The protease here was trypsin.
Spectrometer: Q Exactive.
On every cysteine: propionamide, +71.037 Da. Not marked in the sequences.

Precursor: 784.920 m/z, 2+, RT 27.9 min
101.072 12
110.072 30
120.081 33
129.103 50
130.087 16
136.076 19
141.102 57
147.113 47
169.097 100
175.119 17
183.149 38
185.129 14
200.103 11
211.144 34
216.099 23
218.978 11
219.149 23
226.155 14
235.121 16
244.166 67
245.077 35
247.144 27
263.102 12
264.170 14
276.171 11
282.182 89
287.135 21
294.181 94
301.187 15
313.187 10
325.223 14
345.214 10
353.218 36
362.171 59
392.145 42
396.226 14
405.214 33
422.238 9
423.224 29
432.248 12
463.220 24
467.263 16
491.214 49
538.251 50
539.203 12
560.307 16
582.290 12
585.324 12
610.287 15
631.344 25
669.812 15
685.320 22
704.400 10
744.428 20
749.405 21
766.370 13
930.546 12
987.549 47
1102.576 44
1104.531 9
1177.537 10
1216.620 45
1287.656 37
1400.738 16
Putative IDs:
1. APLANN(+0.98)GSVLAQSTPK, very high
Modified residues: deamidation on N6 | Elemental formula: C67H113N19O24 | Matched intensity: 57% | Cleavages seen: 13 of 15 | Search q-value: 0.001 | Observed mass: 1567.825 Da
Labelled peaks: 169.097 b2; 282.182 b3; 244.166 y2; 141.102 a2; 129.103 y1-18; 147.113 y1; 987.549 y10; 1216.620 y12; 1102.576 y11; 183.149 internal PL-28; 1287.656 y13; 353.218 b4; 211.144 internal PL; 631.344 y6; 216.099 internal QS; 749.405 y15^2; 287.135 internal AQS; 744.428 y7; 130.087 y1-17; 560.307 y5; 1400.738 y14; 467.263 b5; 264.170 b3-18; 396.226 internal PLAN; 185.129 internal LA; 325.223 a4; 226.155 y2-18; 101.072 imm(Q); 582.290 b6; 432.248 y4; 200.103 internal AQ; 345.214 y3; 313.187 internal LAQ